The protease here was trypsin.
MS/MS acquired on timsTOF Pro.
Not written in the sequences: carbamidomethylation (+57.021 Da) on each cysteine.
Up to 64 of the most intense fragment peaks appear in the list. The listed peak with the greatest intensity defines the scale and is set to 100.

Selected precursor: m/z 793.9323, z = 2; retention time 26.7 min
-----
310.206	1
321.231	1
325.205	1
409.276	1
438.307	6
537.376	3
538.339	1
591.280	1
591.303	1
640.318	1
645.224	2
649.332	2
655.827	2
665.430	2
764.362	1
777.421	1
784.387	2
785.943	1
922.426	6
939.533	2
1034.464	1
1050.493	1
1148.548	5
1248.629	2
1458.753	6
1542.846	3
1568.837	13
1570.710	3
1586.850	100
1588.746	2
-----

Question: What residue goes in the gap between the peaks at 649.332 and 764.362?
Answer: The residue mass of aspartate (D) is 115.027, which matches the gap of 115.030.

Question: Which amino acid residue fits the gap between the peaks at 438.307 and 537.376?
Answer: Subtraction gives 99.069, which matches the residue mass of valine (V) (99.068).

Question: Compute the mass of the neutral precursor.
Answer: It comes to 1585.850 Da, via (m/z − 1.00728) × 2.

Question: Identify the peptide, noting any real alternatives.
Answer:
  KPLVVQGTDCTQIK - 0.99

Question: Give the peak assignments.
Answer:
prec	1586.85
b4	438.31
y13	1458.75
y8	922.43
b5	537.38
y5	649.33
y11	1248.63
b6	665.43
b12-NH3^2	655.83
y6	764.36
b11-H2O^2	591.30
b3-H2O	321.23
y9	1050.49

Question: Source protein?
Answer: Angiopoietin-related protein 5-like (LOC115199059, A0A674DNM8, Salmo trutta), residues 26 to 39.